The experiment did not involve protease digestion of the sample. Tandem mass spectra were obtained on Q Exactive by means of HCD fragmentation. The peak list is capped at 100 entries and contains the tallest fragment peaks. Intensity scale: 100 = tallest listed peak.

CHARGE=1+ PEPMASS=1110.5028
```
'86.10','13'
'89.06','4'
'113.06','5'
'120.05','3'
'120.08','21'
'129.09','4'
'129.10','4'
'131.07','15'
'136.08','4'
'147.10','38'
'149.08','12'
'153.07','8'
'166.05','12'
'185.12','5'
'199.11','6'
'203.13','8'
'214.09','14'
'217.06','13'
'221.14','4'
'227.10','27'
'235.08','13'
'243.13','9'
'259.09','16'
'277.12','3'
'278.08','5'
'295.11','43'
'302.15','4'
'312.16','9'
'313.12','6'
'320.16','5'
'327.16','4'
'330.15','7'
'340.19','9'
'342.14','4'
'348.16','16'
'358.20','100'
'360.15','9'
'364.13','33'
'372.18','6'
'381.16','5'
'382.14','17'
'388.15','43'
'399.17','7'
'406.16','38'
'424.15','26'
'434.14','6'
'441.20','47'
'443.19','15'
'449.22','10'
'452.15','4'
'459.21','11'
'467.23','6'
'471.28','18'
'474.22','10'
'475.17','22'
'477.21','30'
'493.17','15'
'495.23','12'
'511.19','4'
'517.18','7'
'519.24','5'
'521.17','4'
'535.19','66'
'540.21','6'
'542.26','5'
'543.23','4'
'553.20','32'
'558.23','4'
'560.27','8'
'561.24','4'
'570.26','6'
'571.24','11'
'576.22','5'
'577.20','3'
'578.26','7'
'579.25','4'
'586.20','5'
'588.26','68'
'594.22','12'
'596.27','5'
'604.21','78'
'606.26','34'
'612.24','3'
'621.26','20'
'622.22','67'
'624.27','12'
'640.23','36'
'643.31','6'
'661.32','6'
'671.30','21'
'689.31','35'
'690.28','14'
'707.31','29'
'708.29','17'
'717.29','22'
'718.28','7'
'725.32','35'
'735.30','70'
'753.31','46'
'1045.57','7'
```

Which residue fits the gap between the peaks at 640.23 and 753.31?
The spacing comes out at 113.08. That corresponds to leucine or isoleucine (L/I), residue mass 113.08.

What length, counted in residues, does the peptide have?
9 residues.

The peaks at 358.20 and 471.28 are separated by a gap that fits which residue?
The match is leucine or isoleucine (L/I): gap 113.08, residue mass 113.08.

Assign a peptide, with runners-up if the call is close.
EEFM(ox)SLPEL (confidence 0.99)

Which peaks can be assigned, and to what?
358.20 [y3], 471.28 [y4], 259.09 [b2], 406.16 [b3], 553.20 [b4], 640.23 [b5], 753.31 [b6], 243.13 [y2-18], 340.19 [y3-18], 535.19 [b4-18], 622.22 [b5-18], 689.31 [b6-64], 735.30 [b6-18], 725.32 [a6], 330.15 [int. M(ox)SL-18], 348.16 [int. M(ox)SL], 364.13 [int. FM(ox)S-18], 382.14 [int. FM(ox)S], 424.15 [int. EFM(ox)], 495.23 [int. FM(ox)SL], 511.19 [int. EFM(ox)S], 86.10 [imm(L/I)], 120.08 [imm(F)]

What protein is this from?
Calcineurin subunit B type 1 (PPP3R1, P63098), residues 41 to 49; number of other genes with the same peptide: 1.